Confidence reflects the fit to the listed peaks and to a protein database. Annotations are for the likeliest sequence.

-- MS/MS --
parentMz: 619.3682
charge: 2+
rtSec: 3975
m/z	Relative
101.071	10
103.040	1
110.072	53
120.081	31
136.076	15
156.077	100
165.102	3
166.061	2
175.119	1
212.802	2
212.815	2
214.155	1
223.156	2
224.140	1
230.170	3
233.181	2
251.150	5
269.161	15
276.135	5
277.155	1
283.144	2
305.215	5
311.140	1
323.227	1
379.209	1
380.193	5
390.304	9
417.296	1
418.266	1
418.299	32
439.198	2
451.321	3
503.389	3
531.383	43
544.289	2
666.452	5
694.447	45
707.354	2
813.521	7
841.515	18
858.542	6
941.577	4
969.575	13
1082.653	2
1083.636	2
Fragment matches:
| m/z | ion |
|---|---|
| 156.077 | y1 |
| 269.161 | y2 |
| 544.289 | y4 |
| 707.354 | y5 |
| 418.299 | b1 |
| 531.383 | b2 |
| 694.447 | b3 |
| 841.515 | b4 |
| 969.575 | b5 |
| 1082.653 | b6 |
| 251.150 | y2-H2O |
| 379.209 | y3-H2O |
| 380.193 | y3-NH3 |
| 390.304 | a1 |
| 503.389 | a2 |
| 666.452 | a3 |
| 813.521 | a4 |
| 941.577 | a5 |
| 276.135 | int FQ |
| 277.155 | int IY |
| 283.144 | int YF-CO |
| 311.140 | int YF |
| 439.198 | int YFQ |
| 101.071 | imm(Q) |
| 110.072 | imm(H) |
| 120.081 | imm(F) |
| 136.076 | imm(Y) |
| 305.215 | cleaved tag |
Leading candidate: [TMTpro]-LIYFQLH
Confidence in the match: 0.98
Modifications: a TMTpro tag on the N-terminus | Formula: C55[13C]7H93N11[15N]2O13 | Monoisotopic mass: 1236.7191 Da | Share of listed intensity explained: 93% | Bonds covered: 6 of 6 | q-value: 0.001 | Protein: Transcription intermediary factor 1-beta (TRIM28, Q13263) | Residues: 367-373 | Taxon: Homo sapiens | Neutral mass: 1236.722 Da | Termini: one end was not made by the enzyme

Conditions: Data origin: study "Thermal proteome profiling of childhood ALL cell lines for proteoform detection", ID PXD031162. The sample derives from Homo sapiens. Sample details: material: cells; health: childhood B cell precursor acute lymphoblastic leukemia; extract: soluble protein after heat treatment; fraction: 55. The peptides result from digestion with trypsin. Instrument: Q Exactive HF (fragmentation by HCD).